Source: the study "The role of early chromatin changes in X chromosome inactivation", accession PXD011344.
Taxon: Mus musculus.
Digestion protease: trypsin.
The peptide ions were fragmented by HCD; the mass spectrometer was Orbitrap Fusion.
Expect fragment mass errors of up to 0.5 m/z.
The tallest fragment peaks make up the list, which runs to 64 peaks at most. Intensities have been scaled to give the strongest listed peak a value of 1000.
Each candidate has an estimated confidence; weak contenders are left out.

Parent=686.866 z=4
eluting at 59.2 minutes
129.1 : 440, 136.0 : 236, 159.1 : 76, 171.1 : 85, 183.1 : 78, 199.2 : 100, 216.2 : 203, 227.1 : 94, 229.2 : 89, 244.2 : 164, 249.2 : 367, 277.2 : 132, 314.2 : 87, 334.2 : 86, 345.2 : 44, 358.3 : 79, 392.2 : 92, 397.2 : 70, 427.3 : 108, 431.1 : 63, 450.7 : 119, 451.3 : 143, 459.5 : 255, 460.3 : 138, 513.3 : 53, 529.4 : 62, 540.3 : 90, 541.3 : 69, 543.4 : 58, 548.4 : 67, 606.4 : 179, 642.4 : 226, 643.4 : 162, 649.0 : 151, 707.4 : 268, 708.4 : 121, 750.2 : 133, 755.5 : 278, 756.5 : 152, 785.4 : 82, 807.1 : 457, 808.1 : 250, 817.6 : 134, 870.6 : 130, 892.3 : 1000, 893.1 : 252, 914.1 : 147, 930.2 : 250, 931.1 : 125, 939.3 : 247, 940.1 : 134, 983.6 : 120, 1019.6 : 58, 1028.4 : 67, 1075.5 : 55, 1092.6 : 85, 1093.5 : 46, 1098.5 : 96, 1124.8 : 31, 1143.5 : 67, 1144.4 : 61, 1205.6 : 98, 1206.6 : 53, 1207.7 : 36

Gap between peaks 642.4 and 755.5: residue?
The gap is 113.1, which matches leucine or isoleucine (L/I), residue mass 113.1.

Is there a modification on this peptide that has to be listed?
No modification to report.

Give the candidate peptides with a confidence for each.
SKPESLILDEGELKISSPNTFTNPK [99%]

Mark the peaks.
[(129.1, "y1-H2O"), (755.5, "b7"), (707.4, "y6"), (930.2, "y17-H2O²⁺"), (939.3, "y17²⁺"), (642.4, "b6"), (216.2, "b2"), (606.4, "y5"), (244.2, "y2"), (756.5, "b7 isotope"), (914.1, "b17²⁺"), (870.6, "b16²⁺"), (708.4, "y6 isotope"), (983.6, "b9"), (199.2, "b2-NH3"), (1205.6, "y11"), (1092.6, "y10"), (358.3, "y3"), (529.4, "b5"), (1019.6, "b19²⁺"), (1075.5, "y10-NH3"), (1206.6, "y11 isotope"), (1093.5, "y10 isotope")]

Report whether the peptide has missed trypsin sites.
1, after K14.

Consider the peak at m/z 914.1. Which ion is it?
It is b17²⁺ at m/z 914.1: the first 17 residues (SKPESLILDEGELKISS), charge 2+.

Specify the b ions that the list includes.
b2, b5, b6, b7, b9, b16, b17 and b19.

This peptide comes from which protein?
Unconventional myosin-IXa (Myo9a, Q8C170), residues 1343 to 1367.